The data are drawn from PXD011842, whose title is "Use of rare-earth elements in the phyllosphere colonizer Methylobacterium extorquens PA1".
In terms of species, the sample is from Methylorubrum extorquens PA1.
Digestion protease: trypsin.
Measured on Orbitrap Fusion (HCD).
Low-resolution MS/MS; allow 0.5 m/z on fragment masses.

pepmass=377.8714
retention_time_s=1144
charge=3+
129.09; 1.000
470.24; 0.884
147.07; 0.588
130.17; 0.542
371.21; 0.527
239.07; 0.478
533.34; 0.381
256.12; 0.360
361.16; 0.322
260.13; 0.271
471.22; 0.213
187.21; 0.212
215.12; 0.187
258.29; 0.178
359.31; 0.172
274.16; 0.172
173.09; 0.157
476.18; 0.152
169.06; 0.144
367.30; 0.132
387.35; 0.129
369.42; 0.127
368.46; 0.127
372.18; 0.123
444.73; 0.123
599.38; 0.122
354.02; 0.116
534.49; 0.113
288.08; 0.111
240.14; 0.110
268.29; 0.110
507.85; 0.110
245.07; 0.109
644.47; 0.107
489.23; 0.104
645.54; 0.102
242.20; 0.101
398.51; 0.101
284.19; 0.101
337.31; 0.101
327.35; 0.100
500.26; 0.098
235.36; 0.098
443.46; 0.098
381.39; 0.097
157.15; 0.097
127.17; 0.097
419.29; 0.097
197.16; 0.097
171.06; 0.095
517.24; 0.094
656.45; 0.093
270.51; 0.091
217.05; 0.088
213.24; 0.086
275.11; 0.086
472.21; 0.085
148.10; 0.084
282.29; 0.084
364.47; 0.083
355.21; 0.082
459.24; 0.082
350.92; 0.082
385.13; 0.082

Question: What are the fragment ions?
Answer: 147.07 is y1+; 260.13 is y2+; 361.16 is y3+; 476.18 is y4+; 533.34 is y5+; 256.12 is b2+; 470.24 is b4+; 459.24 is y4-NH3+; 129.09 is y1-H2O+ or b2++; 239.07 is b2-NH3+ or y4++; 471.22 is b4+ isotope; 534.49 is y5+ isotope

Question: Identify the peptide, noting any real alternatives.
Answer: VRVDEGDTIK
Confidence: 0.99
Other candidates: none close